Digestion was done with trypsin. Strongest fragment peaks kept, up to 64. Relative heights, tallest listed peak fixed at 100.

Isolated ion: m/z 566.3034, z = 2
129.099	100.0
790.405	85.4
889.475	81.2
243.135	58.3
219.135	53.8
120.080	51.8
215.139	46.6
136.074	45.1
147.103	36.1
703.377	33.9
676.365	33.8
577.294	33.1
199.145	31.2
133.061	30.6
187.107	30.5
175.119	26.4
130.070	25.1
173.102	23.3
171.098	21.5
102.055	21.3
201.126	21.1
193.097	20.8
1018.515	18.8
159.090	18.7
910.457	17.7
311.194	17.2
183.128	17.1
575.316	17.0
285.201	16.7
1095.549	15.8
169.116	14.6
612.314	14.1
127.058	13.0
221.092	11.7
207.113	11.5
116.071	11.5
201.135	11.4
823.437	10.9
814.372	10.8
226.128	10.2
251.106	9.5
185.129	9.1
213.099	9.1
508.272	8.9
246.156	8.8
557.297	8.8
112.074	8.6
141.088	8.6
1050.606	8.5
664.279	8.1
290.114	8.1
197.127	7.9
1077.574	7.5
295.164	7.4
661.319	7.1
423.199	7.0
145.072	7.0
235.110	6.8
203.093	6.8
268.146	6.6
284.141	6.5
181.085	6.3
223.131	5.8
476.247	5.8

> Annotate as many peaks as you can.
175.119 → y1
246.156 → y2
575.316 → y5
703.377 → y7
790.405 → y8
889.475 → y9
1018.515 → y10
243.135 → b2
557.297 → b6
215.139 → a2
102.055 → imm(E)

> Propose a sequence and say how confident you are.
  IEVSGASIEAR: 0.99
Probably co-isolated: GYSFVTTAER, 2+, precursor 565.78. Ions: b2 221.092, y4 476.247, y5 577.294, y6 676.365, y7 823.437, y8 910.457